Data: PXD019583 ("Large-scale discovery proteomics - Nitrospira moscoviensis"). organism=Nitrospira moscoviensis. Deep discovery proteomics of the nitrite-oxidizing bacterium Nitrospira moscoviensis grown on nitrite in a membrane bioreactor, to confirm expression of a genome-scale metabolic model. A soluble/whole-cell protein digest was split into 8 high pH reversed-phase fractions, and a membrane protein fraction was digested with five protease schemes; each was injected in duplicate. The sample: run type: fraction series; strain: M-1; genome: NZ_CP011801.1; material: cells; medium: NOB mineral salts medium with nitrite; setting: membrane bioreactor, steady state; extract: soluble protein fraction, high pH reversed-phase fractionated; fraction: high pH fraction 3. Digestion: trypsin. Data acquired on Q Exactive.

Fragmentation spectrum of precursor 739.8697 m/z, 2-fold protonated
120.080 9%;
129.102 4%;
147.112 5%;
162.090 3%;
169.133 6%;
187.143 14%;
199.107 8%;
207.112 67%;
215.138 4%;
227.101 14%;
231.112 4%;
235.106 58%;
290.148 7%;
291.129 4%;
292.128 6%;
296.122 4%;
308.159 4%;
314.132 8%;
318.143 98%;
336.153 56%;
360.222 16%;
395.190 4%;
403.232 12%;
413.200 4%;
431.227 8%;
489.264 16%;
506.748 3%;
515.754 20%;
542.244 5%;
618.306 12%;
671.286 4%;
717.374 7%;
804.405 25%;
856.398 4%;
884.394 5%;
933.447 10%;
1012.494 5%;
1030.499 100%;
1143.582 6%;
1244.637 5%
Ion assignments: 120.080 is immonium F; 129.102 is y1-H2O; 147.112 is y1; 187.143 is internal TL-CO; 199.107 is internal PE-CO; 207.112 is a2; 215.138 is internal TL; 227.101 is internal PE; 235.106 is b2; 296.122 is internal PES-H2O; 308.159 is a3; 314.132 is internal PES; 318.143 is b3-H2O; 336.153 is b3; 360.222 is y4; 413.200 is internal PESV; 431.227 is b4-H2O; 489.264 is y5; 506.748 is y10-H2O²⁺; 515.754 is y10²⁺; 542.244 is internal PESVE; 618.306 is y6; 671.286 is internal PESVEE; 717.374 is y7; 804.405 is y8; 933.447 is y9; 1012.494 is y10-H2O; 1030.499 is y10; 1143.582 is y11; 1244.637 is y12
Proposed peptide: SFTLPESVEEGGVK 99%
Modified residues: none | Elemental formula: C65H103N15O24 | Calculated monoisotopic mass: 1477.7300 Da | Mass error: -3.5 ppm | Intensity explained: 92% | Bond coverage: 10 of 13 | Protein match: Heat shock protein, Hsp20 family (NITMOv2_2089, A0A0K2GC20) | Neutral mass: 1477.725 Da